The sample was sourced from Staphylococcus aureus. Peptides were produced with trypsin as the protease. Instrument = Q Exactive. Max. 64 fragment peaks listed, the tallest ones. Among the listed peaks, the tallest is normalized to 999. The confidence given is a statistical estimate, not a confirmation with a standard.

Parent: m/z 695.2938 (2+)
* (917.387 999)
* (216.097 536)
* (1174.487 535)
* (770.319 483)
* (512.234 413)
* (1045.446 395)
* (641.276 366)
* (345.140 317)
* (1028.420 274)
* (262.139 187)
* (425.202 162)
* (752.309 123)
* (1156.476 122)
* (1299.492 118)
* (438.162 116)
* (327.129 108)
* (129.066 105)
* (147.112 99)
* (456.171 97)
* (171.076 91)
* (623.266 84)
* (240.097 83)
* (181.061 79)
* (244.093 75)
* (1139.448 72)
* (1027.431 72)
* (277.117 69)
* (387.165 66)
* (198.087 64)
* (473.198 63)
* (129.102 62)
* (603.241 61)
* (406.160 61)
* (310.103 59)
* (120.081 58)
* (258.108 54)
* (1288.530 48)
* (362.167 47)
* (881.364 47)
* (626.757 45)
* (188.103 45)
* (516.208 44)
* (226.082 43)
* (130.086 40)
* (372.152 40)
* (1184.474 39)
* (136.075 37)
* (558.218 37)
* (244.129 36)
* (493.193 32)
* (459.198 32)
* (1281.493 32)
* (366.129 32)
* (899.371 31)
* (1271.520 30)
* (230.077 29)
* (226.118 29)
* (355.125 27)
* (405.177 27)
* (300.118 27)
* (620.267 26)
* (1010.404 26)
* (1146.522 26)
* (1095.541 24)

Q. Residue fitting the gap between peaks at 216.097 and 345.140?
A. The gap amounts to 129.043; the matching residue is glutamate (E) at residue mass 129.043.

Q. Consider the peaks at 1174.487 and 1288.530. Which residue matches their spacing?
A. gap=114.043; residue=asparagine (N); residue mass=114.043

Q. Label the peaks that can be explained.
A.
m/z 120.081: imm(F)
m/z 129.102: y1-H2O
m/z 130.086: y1-NH3
m/z 136.075: imm(Y)
m/z 147.112: y1
m/z 188.103: a2
m/z 198.087: b2-H2O
m/z 216.097: b2
m/z 226.082: internal NE-H2O
m/z 240.097: internal EQ-H2O
m/z 244.093: internal NE
m/z 244.129: y2-H2O
m/z 258.108: internal EQ
m/z 262.139: y2
m/z 277.117: internal FE
m/z 327.129: b3-H2O
m/z 345.140: b3
m/z 366.129: internal SYD
m/z 372.152: internal NEQ
m/z 387.165: internal EQF-H2O
m/z 405.177: internal EQF
m/z 406.160: internal FEE
m/z 425.202: y3
m/z 456.171: b4-NH3
m/z 459.198: y7++
m/z 473.198: b4
m/z 493.193: internal FEES
m/z 512.234: y4
m/z 603.241: b5-NH3
m/z 620.267: b5
m/z 623.266: y5-H2O
m/z 641.276: y5
m/z 752.309: y6-H2O
m/z 770.319: y6
m/z 899.371: y7-H2O
m/z 917.387: y7
m/z 1027.431: y8-H2O
m/z 1028.420: y8-NH3
m/z 1045.446: y8
m/z 1156.476: y9-H2O
m/z 1174.487: y9
m/z 1288.530: y10

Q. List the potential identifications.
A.
* TNEQFEESYDK, probability 0.99

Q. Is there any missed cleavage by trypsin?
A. No site was missed.

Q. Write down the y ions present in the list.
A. y1, y2, y3, y4, y5, y6, y7, y8, y9 and y10.